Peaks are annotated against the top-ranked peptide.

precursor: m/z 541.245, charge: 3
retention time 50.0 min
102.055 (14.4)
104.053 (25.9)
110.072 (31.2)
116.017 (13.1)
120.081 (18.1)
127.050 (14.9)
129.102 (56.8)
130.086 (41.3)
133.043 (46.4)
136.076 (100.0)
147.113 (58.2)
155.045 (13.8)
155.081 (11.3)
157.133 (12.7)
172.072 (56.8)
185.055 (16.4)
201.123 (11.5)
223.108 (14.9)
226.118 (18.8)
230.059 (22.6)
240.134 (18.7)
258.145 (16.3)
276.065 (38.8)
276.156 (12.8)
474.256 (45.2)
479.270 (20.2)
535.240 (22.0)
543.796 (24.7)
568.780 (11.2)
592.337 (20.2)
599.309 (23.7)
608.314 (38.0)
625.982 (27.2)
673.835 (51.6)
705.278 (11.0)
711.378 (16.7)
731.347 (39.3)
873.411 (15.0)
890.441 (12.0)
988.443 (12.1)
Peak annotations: 147.11 [y1]; 276.16 [y2]; 474.26 [y4]; 479.27 [y8^2]; 543.80 [y9^2]; 608.31 [y10^2]; 673.84 [y11^2]; 731.35 [y12^2]; 276.07 [b2]; 129.10 [y1-H2O]; 130.09 [y1-NH3]; 258.15 [y2-H2O]; 599.31 [y10-H2O^2]; 133.04 [a1]; 535.24 [prec-H2O^3]; 102.06 [immonium E]; 104.05 [immonium M]
Rank 1: C[Carbamidomethyl]DMEEERVVPTEK [0.99]
Modifications: carbamidomethylation on C1
Elemental formula: C65H108N18O26S2
Calculated monoisotopic mass: 1620.7124 Da
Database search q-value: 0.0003
Protein: Ras-related protein Rab-3B (RAB3B, P20337)
Protein's organism: Homo sapiens
Precursor neutral mass: 1620.713 Da

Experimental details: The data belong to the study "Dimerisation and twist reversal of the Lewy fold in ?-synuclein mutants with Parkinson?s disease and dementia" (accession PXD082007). The biological material was derived from Homo sapiens. Sample conditions: material: brain; extract: sarkosyl-insoluble fraction; method: label-free LC-MS/MS, Q Exactive Plus. The proteins underwent trypsin digestion. Fragmentation = HCD.